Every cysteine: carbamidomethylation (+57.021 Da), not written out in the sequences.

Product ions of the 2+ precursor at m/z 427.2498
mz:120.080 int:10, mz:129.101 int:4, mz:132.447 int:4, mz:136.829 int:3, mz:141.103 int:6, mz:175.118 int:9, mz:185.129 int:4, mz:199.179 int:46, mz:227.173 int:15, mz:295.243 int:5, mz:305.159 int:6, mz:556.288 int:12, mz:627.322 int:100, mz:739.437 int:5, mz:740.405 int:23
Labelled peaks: {"175.118": "y1 +R", "556.288": "y4 +SFF", "627.322": "y5 +A", "740.405": "y6 +I", "227.173": "b2 +II", "305.159": "y2-NH3", "199.179": "a2", "185.129": "internal-IA", "120.080": "imm. F"}
Suggested sequence: IIASFFR
Est. probability: 0.99
Also possible: none in contention
PTMs: none | Calculated monoisotopic mass: 852.4858 Da | Share of listed intensity explained: 89% | Bonds covered: 4 of 6 | Protein match: Probable cytosolic Fe-S cluster assembly factor oxy-4 (oxy-4, Q9N392) | Location: 130-136 | Taxon: Caenorhabditis elegans | Neutral mass: 852.485 Da | Residues whose order the peaks leave open: S4-F6

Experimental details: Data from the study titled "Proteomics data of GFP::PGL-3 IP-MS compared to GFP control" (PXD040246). Organism of origin: Caenorhabditis elegans. The sample: material: embryos; treatment: heat stress (26 °C); extract: GFP-Trap immunoprecipitation. The protease used was trypsin. Data were collected with HCD fragmentation on Orbitrap Exploris 480.